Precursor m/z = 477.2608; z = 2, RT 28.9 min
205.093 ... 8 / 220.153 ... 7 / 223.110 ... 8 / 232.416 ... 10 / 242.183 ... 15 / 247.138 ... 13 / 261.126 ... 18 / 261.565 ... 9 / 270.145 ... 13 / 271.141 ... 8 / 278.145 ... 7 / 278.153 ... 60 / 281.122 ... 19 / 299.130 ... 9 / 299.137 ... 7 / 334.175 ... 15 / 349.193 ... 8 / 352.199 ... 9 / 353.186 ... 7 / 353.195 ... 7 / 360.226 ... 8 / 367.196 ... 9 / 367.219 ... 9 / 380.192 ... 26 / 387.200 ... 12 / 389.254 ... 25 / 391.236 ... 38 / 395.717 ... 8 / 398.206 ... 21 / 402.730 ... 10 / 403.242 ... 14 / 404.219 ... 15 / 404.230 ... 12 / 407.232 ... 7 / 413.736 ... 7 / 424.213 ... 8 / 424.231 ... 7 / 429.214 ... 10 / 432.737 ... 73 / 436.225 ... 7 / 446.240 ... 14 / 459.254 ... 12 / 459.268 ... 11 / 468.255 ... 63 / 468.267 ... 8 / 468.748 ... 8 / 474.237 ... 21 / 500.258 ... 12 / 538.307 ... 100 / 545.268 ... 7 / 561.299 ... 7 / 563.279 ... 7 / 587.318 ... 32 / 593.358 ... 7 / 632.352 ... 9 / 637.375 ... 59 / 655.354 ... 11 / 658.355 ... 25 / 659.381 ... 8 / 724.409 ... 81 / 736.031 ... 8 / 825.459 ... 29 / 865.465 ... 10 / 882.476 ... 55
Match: AGTSVFLKM, probability 99%
Modified residues: none; Calculated monoisotopic mass: 952.5052 Da; Error: +1.9 ppm; Protein's organism: Mus musculus; Precursor neutral mass: 952.507 Da; Residues whose order the peaks leave open: none
Identified fragments:
  261.126 y2-NH3
  278.153 y2
  299.137 b4-H2O
  334.175 internal-SVF
  360.226 internal-VFL
  389.254 internal-FLK
  391.236 y3
  398.206 b5-H2O
  402.730 b8²⁺
  404.230 y7-H2O²⁺
  432.737 y8-H2O²⁺
  468.255 parent-H2O²⁺
  468.748 parent-NH3²⁺
  538.307 y4
  545.268 b6-H2O
  563.279 b6
  637.375 y5
  658.355 b7-H2O
  724.409 y6
  825.459 y7
  865.465 y8-NH3
  882.476 y8

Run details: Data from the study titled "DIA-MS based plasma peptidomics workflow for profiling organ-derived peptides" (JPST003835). Material from Mus musculus was analysed. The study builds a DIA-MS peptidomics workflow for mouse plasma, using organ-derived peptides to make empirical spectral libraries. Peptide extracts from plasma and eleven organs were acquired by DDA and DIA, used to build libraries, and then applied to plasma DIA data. Experimental condition: material: plasma; extract: endogenous peptide extract. Digestion: none; peptides measured without protease treatment. The spectra were recorded on timsTOF HT.